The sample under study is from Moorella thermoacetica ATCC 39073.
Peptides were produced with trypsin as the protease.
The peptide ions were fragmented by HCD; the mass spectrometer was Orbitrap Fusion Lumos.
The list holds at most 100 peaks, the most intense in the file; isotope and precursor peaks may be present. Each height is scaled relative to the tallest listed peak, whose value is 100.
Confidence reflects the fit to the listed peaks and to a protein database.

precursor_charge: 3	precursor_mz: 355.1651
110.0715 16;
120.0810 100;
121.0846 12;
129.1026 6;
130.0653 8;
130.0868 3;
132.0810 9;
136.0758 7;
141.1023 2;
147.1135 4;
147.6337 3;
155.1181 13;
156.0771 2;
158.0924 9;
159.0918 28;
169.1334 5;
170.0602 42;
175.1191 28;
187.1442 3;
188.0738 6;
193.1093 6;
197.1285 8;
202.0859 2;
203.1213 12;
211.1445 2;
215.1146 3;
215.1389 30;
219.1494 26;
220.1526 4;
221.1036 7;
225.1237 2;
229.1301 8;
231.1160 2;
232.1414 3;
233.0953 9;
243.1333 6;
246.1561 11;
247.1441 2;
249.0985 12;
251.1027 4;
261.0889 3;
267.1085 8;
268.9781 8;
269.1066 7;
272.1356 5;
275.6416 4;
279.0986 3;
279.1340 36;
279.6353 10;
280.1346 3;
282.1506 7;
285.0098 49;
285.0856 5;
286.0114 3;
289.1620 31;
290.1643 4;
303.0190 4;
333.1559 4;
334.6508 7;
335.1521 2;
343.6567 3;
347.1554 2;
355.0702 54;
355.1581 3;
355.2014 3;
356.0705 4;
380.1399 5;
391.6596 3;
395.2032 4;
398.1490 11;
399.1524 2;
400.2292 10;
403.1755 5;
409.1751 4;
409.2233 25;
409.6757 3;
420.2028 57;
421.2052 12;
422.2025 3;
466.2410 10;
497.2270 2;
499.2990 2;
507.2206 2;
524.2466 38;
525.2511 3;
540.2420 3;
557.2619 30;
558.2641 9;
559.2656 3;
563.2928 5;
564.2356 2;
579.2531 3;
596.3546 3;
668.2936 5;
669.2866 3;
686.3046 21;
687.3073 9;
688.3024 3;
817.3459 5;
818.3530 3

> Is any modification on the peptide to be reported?
None.

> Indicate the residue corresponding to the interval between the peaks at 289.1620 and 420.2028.
Subtraction gives 131.0408, which matches the residue mass of methionine (M) (131.0405).

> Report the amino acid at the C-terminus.
R = arginine.

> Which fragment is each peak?
175.1191: y1 +R; 232.1414: y2 +G; 289.1620: y3 +G; 420.2028: y4 +M; 557.2619: y5 +H; 279.1340: y5^2; 686.3046: y6 +E; 343.6567: y6^2; 817.3459: y7 +M; 409.1751: y7^2; 247.1441: b2 +FV; 158.0924: y1-17; 215.1146: y2-17; 272.1356: y3-17; 403.1755: y4-17; 668.2936: y6-18; 334.6508: y6-18^2; 219.1494: a2; 203.1213: int. VM-28; 231.1160: int. VM; 233.0953: int. ME-28; 249.0985: int. EH-18; 261.0889: int. ME; 267.1085: int. EH; 269.1066: int. HM; 380.1399: int. MEH-18; 398.1490: int. MEH; 110.0715: imm(H); 120.0810: imm(F); 121.0846: imm(F) 13C; 220.1526: a2 13C; 279.6353: y5^2 13C; 280.1346: y5^2 13C2; 290.1643: y3 13C; 335.1521: y6-18^2 13C; 399.1524: int. MEH 13C; 409.6757: y7^2 13C; 421.2052: y4 13C; 558.2641: y5 13C; 559.2656: y5 13C2; 687.3073: y6 13C; 818.3530: y7 13C

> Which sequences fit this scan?
FVMEHMGGR
Confidence: firm
Alternative assignments: n/a

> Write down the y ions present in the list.
y1, y2, y3, y4, y5, y6 and y7.

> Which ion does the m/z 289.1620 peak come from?
m/z 289.1620 corresponds to y3, i.e. the last 3 residues (GGR), charge 1+.